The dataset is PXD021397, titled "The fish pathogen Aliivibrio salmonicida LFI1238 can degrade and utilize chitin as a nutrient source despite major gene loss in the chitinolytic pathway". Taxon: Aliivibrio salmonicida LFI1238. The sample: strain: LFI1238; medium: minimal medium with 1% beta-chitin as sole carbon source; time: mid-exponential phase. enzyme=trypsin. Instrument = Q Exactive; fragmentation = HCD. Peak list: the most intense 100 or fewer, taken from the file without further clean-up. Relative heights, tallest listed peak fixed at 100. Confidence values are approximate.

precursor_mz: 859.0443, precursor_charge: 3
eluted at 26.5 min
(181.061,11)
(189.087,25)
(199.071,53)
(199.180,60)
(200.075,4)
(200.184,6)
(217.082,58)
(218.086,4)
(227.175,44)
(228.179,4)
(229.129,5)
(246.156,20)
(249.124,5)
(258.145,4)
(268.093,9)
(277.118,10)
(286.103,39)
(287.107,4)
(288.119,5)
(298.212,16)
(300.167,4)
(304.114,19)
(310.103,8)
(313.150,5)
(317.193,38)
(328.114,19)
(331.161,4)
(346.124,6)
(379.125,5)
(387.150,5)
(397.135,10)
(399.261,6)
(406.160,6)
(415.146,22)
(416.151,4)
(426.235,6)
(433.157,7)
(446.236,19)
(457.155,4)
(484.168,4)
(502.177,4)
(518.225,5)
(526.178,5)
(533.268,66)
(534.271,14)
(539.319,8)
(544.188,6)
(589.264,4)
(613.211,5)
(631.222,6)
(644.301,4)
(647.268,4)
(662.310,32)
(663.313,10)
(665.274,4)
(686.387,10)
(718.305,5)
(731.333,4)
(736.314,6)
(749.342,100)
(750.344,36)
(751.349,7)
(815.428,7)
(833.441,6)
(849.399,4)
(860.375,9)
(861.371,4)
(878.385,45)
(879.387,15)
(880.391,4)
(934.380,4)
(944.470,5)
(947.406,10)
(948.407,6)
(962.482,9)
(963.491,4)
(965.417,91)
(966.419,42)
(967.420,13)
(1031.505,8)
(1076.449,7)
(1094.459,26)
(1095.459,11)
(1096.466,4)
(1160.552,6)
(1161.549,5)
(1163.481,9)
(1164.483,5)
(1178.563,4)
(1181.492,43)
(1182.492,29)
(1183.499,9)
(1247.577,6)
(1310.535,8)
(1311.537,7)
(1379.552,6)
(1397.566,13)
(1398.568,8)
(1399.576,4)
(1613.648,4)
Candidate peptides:
#1 IIATGTFEESESESESESESEAAR	99%
PTMs: none; Formula: C104H163N27O49; Precursor mass error: +0.7 ppm; Matched intensity: 88%; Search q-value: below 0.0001; Species: Aliivibrio salmonicida; Precursor neutral mass: 2574.111 Da; Order taken from the database: G5-E8, S10-E11, A23-R24
What each peak is: ES-CO internal (189.087), ES-H2O internal (199.071), a2 (199.180), ES-H2O internal 13C (200.075), a2 13C (200.184), ES internal (217.082), ES internal 13C (218.086), b2 (227.175), b2 13C (228.179), y2-NH3 (229.129), y2 (246.156), TF internal (249.124), FE internal (277.118), SES-H2O internal (286.103), SES-H2O internal 13C (287.107), SEA internal (288.119), b3 (298.212), y3-NH3 (300.167), SES internal (304.114), y3 (317.193), EES-H2O internal (328.114), ATGT internal (331.161), EES internal (346.124), b4 (399.261), FEE internal (406.160), ESES internal (433.157), y4 (446.236), y5 (533.268), y5 13C (534.271), b6-H2O (539.319), y6-H2O (644.301), y6 (662.310), y6 13C (663.313), b7-H2O (686.387), y7-H2O (731.333), y7 (749.342), y7 13C (750.344), y7 13C2 (751.349), b8-H2O (815.428), b8 (833.441), y8 (878.385), y8 13C (879.387), y8 13C2 (880.391), b9-H2O (944.470), y9-H2O (947.406), y9-H2O 13C (948.407), b9 (962.482), b9 13C (963.491), y9 (965.417), y9 13C (966.419), y9 13C2 (967.420), b10-H2O (1031.505), y10-H2O (1076.449), y10 (1094.459), y10 13C (1095.459), y10 13C2 (1096.466), b11-H2O (1160.552), b11-H2O 13C (1161.549), y11-H2O (1163.481), y11-H2O 13C (1164.483), b11 (1178.563), y11 (1181.492), y11 13C (1182.492), y11 13C2 (1183.499), b12-H2O (1247.577), y12 (1310.535), y12 13C (1311.537), y13-H2O (1379.552), y13 (1397.566), y13 13C (1398.568), y13 13C2 (1399.576), y15 (1613.648)